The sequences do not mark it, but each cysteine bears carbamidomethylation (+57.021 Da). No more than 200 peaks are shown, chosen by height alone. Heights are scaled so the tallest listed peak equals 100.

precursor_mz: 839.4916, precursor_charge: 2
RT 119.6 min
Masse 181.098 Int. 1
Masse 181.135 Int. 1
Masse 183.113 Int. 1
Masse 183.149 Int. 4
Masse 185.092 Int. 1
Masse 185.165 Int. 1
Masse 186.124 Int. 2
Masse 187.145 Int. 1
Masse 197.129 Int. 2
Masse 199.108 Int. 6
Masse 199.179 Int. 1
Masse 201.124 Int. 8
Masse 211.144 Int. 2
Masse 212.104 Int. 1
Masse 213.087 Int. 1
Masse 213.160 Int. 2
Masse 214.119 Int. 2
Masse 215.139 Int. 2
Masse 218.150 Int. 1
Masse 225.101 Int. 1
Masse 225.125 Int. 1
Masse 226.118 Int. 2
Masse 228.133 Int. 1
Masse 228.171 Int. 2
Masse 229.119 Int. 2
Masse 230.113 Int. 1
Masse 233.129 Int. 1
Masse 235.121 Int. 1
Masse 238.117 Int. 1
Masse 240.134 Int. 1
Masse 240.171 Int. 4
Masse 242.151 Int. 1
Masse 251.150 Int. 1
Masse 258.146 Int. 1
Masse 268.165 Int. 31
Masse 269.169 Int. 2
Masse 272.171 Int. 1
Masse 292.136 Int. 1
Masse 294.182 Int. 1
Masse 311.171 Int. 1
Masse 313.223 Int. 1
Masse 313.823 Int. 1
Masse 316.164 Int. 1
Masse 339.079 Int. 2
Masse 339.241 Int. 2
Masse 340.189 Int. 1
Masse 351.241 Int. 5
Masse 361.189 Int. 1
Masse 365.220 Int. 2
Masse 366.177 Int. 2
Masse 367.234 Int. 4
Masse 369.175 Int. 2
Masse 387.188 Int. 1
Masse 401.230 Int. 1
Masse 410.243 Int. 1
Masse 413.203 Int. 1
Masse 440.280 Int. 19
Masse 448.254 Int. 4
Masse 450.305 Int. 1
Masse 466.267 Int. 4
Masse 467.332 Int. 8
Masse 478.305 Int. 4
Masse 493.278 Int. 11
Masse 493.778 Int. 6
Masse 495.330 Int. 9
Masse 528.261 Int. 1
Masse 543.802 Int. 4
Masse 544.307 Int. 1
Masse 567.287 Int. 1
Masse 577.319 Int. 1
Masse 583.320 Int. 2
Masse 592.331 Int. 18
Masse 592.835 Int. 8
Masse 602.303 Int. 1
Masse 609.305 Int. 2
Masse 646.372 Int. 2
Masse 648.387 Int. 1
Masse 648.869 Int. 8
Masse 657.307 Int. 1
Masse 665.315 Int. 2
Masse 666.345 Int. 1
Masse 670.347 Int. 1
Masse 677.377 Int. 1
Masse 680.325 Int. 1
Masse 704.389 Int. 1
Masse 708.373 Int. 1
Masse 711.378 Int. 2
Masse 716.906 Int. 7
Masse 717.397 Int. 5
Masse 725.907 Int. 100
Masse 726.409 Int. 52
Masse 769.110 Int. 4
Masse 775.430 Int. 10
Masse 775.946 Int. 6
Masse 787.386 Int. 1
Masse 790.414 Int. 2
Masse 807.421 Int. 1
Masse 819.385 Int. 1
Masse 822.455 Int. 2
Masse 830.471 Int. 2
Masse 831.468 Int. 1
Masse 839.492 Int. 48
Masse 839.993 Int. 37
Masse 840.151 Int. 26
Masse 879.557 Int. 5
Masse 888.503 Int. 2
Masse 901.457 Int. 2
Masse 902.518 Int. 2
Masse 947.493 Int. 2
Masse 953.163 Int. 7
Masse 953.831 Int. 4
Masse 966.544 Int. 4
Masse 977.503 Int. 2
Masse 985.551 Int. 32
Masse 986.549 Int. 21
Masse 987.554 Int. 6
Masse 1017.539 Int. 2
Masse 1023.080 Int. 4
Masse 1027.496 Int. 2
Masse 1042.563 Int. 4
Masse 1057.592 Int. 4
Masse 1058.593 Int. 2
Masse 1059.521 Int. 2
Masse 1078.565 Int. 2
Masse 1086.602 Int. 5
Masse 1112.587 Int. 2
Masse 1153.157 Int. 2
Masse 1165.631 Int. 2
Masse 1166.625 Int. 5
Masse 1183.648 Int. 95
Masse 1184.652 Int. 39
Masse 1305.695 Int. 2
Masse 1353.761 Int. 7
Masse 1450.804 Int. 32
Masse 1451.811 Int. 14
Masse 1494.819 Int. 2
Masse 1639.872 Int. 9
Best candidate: KVPGLPTPIENMILR [0.99]
Modified residues: none | Molecular formula: C76H132N20O20S | Calculated mass: 1676.9647 Da | Intensity explained: 74% | Bond coverage: 9 of 14 | Protein: Pre-mRNA-processing-splicing factor 8 (PRPF8, Q6P2Q9) | Neutral mass: 1676.969 Da
Labelled peaks: {"646.372": "y5", "888.503": "y7", "985.551": "y8", "493.278": "y8²⁺", "1086.602": "y9", "543.802": "y9²⁺", "1183.648": "y10", "592.331": "y10²⁺", "648.869": "y11²⁺", "1353.761": "y12", "677.377": "y12²⁺", "1450.804": "y13", "725.907": "y13²⁺", "775.430": "y14²⁺", "228.171": "b2", "495.330": "b5", "1165.631": "y10-H2O", "1166.625": "y10-NH3", "583.320": "y10-H2O²⁺", "716.906": "y13-H2O²⁺", "717.397": "y13-NH3²⁺", "211.144": "b2-NH3", "365.220": "b4-NH3", "478.305": "b5-NH3", "467.332": "a5", "830.471": "precursor-H2O²⁺", "839.492": "precursor²⁺", "181.098": "internal PT-H2O", "197.129": "internal VP", "199.108": "internal PT", "268.165": "internal PGL", "340.189": "internal PIE", "367.234": "internal VPGL", "466.267": "internal PGLPT", "269.169": "internal PGL 13C", "493.778": "y8²⁺ 13C", "544.307": "y9²⁺ 13C", "592.835": "y10²⁺ 13C", "726.409": "y13²⁺ 13C", "839.993": "precursor²⁺ 13C", "986.549": "y8 13C", "987.554": "y8 13C2", "1184.652": "y10 13C", "1451.811": "y13 13C"}

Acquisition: Sampled organism(s): Homo sapiens. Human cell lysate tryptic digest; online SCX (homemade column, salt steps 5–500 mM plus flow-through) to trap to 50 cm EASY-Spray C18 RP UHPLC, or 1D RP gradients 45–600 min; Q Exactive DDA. The technique used to fragment the peptides was HCD.